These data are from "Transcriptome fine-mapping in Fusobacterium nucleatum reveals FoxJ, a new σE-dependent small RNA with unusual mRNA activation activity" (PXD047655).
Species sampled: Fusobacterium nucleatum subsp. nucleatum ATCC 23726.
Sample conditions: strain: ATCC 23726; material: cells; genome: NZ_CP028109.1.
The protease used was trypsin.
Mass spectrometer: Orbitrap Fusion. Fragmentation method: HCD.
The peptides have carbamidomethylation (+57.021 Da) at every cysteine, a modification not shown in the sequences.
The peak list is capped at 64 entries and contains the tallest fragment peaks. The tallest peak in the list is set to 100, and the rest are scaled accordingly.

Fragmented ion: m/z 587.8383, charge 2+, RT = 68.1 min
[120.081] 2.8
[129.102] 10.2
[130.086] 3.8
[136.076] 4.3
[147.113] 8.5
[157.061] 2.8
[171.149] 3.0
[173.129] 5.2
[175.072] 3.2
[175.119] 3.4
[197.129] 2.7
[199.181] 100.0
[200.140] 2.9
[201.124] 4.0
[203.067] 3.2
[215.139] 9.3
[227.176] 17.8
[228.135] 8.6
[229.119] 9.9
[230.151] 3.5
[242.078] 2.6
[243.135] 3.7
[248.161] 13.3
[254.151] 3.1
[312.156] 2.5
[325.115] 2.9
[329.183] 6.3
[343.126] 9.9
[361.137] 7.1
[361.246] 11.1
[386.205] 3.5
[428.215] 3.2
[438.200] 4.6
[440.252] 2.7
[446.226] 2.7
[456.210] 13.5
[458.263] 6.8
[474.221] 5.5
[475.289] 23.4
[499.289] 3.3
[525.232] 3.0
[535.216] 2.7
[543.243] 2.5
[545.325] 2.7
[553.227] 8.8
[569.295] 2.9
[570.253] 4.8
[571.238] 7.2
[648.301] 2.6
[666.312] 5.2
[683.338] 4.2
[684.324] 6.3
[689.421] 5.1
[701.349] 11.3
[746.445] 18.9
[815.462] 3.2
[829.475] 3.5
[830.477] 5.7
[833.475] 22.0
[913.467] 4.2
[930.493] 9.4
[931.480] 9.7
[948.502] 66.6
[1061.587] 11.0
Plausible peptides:
1. ILN(deam)SGTLNLTK, 99%
PTMs: deamidation on N3 | Elemental formula: C51H91N13O18 | Monoisotopic mass: 1173.6605 Da | Mass error: +1.3 ppm | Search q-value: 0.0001 | Protein: Outer membrane autotransporter barrel domain protein (HMPREF0397_1639, D5REK4) | Taxon: Fusobacterium nucleatum
Peak identities:
- y1-H2O, 129.102
- y1-NH3, 130.086
- y1, 147.113
- internal N(deam)S-CO, 175.072
- internal TL-H2O, 197.129
- a2, 199.181
- internal LN-CO, 200.140
- internal LN(deam)-CO, 201.124
- internal N(deam)S, 203.067
- internal TL, 215.139
- b2, 227.176
- internal LN, 228.135
- internal LN(deam), 229.119
- y2-H2O, 230.151
- y2, 248.161
- internal TLN, 329.183
- internal N(deam)SGT, 361.137
- y3, 361.246
- internal GTLN, 386.205
- y4-NH3, 458.263
- y4, 475.289
- b6-H2O, 569.295
- y6, 689.421
- y7, 746.445
- y8-H2O, 815.462
- y8, 833.475
- y9-H2O, 930.493
- y9-NH3, 931.480
- y9, 948.502
- y10, 1061.587